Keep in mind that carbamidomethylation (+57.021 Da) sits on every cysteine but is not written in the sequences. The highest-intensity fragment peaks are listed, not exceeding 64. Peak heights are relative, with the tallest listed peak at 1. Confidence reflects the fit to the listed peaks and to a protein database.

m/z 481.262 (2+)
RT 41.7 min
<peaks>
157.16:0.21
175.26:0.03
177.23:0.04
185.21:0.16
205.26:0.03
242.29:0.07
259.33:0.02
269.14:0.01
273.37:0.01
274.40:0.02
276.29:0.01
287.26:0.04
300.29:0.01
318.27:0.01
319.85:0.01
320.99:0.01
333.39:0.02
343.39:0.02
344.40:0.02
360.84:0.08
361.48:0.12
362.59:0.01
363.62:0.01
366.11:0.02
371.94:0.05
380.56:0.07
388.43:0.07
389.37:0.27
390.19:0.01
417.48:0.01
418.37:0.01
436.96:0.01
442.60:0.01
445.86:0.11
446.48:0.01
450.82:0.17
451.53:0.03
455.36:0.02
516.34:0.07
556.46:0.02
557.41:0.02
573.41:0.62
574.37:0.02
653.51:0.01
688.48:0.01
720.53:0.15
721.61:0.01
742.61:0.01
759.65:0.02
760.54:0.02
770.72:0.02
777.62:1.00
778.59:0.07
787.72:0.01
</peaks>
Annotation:
m/z 157.16: a2 or y1-H2O
m/z 175.26: y1
m/z 185.21: b2
m/z 242.29: b3
m/z 274.40: y2
m/z 287.26: y5^2+
m/z 360.84: y6^2+
m/z 388.43: y3
m/z 389.37: b4
m/z 390.19: b4 isotope
m/z 445.86: y8^2+
m/z 516.34: y4
m/z 573.41: y5
m/z 720.53: y6
m/z 721.61: y6 isotope
m/z 760.54: y7-NH3
m/z 777.62: y7
m/z 778.59: y7 isotope
Shortlist: {"AIGFGQNVR": "very high"}
Molecular formula: C42H68N14O12; Theoretical neutral mass: 960.5141 Da; Precursor neutral mass: 960.509 Da

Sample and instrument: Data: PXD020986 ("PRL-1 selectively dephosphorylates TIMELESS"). The sample was sourced from Drosophila melanogaster. Sample conditions: strain: S2; material: cells, immunoprecipitated gel band. Digestion enzyme: trypsin. The instrument was LTQ Orbitrap Elite, and the fragmentation method was CID. The fragment scans are low resolution (about ±0.5 m/z).